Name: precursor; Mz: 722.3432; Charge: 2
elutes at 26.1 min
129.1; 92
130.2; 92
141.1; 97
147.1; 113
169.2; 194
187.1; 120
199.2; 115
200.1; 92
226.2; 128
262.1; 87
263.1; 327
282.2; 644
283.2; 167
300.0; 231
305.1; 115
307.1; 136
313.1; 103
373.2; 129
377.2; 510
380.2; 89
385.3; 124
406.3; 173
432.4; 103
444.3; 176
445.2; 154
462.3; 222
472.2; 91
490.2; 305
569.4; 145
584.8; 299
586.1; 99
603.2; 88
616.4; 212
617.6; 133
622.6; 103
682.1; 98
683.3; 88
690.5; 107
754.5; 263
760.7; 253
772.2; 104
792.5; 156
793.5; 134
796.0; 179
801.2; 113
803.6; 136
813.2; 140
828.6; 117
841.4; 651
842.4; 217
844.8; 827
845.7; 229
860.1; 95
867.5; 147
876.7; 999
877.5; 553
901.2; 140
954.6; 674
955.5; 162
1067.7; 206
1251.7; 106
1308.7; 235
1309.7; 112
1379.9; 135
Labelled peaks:
  147.1 y1 +K
  406.3 y4 +TSA
  569.4 y5 +Y
  683.3 y6 +N
  754.5 y7 +A
  841.4 y8 +S
  954.6 y9 +L
  1067.7 y10 +I
  263.1 b2 +M[Oxidation]D
  377.2 b3 +N
  490.2 b4 +I
  690.5 b6 +LS
  129.1 y1-H2O
  472.2 b4-H2O
  462.3 a4
  842.4 y8 isotope
  955.5 y9 isotope
Best candidate: M[Oxidation]DNILSANYTSAK
Confidence: 0.99
Other possibilities: -
Modified residues: oxidation on M1
Formula: C60H98N16O23S
Monoisotopic mass: 1442.6711 Da
Precursor mass error: +0.5 ppm
Explained intensity: 32%
Cleavages seen: 9 of 12
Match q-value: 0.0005
Source protein: Putative solute-binding component of ABC transporter (Ccel_2687, B8I712)
Protein's organism: Ruminiclostridium cellulolyticum
Residues the ladder does not order: M1-D2, T10-A12

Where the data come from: Cell pellets lysed in SDS/DTT buffer at 60 °C, TCA/acetone precipitation, filter-aided sample preparation with Trypsin/LysC digestion; 2D-LC-MS/MS, label-free, on an Orbitrap instrument. The sample: organism: Ruminiclostridium cellulolyticum + Desulfovibrio vulgaris + Methanospirillum hungatei + Methanosaeta concilii; strain: H10 + Hildenborough + JF-1 + GP6; material: cells (quad-culture cell pellet); medium: modified VM medium with 10 g/L cellulose. The peptides result from digestion with trypsin. Fragmentation by HCD; spectra measured on LTQ Orbitrap Elite. Fragment tolerance: 0.5 m/z.